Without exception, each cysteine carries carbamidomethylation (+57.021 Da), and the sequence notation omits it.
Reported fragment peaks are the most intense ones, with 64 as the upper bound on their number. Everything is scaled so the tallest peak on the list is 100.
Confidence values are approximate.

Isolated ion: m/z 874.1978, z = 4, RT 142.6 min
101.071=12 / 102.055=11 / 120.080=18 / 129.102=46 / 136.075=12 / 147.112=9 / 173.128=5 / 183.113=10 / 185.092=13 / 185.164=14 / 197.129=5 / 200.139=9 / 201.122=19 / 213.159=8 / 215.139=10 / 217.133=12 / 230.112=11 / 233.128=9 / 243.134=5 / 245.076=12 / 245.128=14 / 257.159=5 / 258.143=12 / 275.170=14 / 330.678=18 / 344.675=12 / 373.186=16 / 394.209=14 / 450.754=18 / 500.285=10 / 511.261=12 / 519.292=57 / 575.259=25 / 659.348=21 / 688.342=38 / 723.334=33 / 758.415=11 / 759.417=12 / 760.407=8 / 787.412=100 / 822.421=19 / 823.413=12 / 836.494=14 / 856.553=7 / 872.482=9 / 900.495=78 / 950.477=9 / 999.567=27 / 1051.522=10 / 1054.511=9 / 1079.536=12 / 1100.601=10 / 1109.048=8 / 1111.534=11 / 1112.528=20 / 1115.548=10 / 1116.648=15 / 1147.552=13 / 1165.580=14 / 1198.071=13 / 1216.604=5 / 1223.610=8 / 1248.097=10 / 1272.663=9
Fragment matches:
101.07: immonium Q
102.06: immonium E
120.08: b(2)-NH3(2+)
129.10: y(1)-H2O
147.11: y(1)
173.13: internal-VT-CO
183.11: internal-VT-H2O
185.16: internal-IV-CO
197.13: internal-LT-H2O
201.12: internal-VT
213.16: internal-IV
215.14: internal-LT
217.13: internal-PF-CO
230.11: internal-TQ
243.13: internal-EL
245.08: internal-DE
245.13: internal-PF
257.16: y(2)-H2O
258.14: y(2)-NH3
275.17: y(2)
344.68: b(6)(2+)
373.19: internal-PFQ
394.21: b(7)(2+)
450.75: b(8)(2+)
500.29: b(9)(2+)
511.26: b(5)-CH4SO
519.29: y(4)
575.26: b(5)
659.35: y(6)-CH4SO
688.34: b(6)
758.42: y(7)-CH4SO
759.42: a(7)
787.41: b(7)
822.42: y(7)
836.49: b(8)-CH4SO
900.50: b(8)
950.48: y(8)
999.57: b(9)
1051.52: y(9)
1054.51: y(18)(2+)
1079.54: y(19)-CH4SO(2+)
1100.60: b(10)
1109.05: b(20)(2+)
1111.53: y(19)(2+)
1165.58: b(21)(2+)
1248.10: y(22)(2+)
1272.66: b(23)(2+)
Peptide candidates:
* VRGM[Oxidation]DIVIVTTANTDEEARELLTQVGM[Oxidation]PFQK | near certain, 99%
Mods: oxidation on M4 and oxidation on M27
Theoretical neutral mass: 3492.7593 Da
Intensity explained: 80%
Bond coverage: 16 of 30
Taxon: Bacillus subtilis
Residues the ladder does not order: V1-D5, T11-A12, T14-E20, V25-M27, P28-F29

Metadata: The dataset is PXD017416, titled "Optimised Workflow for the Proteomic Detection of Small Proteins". Origin (species): Bacillus subtilis subsp. subtilis str. 168. It compares small protein enrichment on small-pore solid phase material, alternative proteases to trypsin (Lys-C, Arg-C, chymotrypsin) and a proteogenomic search database, and applies the protocol to cells grown under 14 conditions. Sample details: strain: 168 trp+; material: cells (intracellular proteins); extract: Lys-C digest; method: Q Exactive, HCD. Digest: trypsin. Fragmentation used: HCD.